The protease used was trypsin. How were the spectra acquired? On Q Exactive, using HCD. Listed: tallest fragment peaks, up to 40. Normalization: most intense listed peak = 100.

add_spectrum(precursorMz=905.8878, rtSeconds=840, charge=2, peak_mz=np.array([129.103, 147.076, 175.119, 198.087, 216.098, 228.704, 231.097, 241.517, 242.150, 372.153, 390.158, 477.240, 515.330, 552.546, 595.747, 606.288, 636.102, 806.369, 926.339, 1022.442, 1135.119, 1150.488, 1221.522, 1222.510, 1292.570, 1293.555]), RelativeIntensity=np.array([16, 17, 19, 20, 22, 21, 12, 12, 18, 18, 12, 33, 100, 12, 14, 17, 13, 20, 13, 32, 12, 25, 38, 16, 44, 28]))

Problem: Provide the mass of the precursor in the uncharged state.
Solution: 1809.761 Da, where the mass equals 2 times (m/z − 1.00728).

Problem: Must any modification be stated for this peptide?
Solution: No reportable modification.

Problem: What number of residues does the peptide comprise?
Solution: The peptide has 17 residues.

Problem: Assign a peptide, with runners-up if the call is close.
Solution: SSNTEAAQDTAEESQSR
P(correct): 0.99

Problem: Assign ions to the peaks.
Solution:
| m/z | ion |
|---|---|
| 147.076 | a2 |
| 175.119 | y1 |
| 198.087 | int NT-H2O |
| 216.098 | int NT |
| 231.097 | int TE |
| 372.153 | b4-H2O |
| 390.158 | b4 |
| 477.240 | y4 |
| 606.288 | y5 |
| 806.369 | y7 |
| 1022.442 | y9 |
| 1150.488 | y10 |
| 1221.522 | y11 |
| 1292.570 | y12 |

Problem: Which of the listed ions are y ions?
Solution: y1, y4, y5, y7, y9, y10, y11 and y12.

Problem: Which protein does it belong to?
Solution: Mitochondrial import inner membrane translocase subunit Tim16 (blp, Q9VF08), residues 120 to 136.

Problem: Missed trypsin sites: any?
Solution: Zero.